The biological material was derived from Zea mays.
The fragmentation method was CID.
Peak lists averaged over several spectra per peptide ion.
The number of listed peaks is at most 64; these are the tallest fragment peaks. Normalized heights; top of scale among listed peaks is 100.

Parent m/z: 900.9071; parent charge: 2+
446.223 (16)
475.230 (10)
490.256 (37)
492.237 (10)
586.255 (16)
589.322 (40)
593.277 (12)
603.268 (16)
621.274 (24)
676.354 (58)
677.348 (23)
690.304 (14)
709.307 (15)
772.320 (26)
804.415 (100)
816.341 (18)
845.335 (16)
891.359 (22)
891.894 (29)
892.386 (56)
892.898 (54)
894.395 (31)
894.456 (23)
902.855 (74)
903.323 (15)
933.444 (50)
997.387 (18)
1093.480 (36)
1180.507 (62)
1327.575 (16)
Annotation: y4 490.256; y5 +V 589.322; y6 +S 676.354; y8 +GA 804.415; y9 +E 933.444; y10 +C(+57.02) 1093.480; y11 +S 1180.507; y12 +F 1327.575; y14++ +ES 772.320; b6 621.274; b9 +SC(+57.02)E 997.387; b6-H2O 603.268; b7-H2O 690.304; a6 593.277; precursor-H2O++ 891.894; precursor-NH3++ 892.386; y6 isotope 677.348; precursor-NH3++ isotope 892.898
Interpretation: GLSESFSC(+57.02)EGASVDSLR (99%)
Elemental formula: C73H117N21O30S | Calculated mass: 1799.7996 Da | Share of listed intensity explained: 72% | Cleavages seen: 9 of 16 | Stretches of unproven order: G1-S3, E4-S5, G10-A11, D14-R17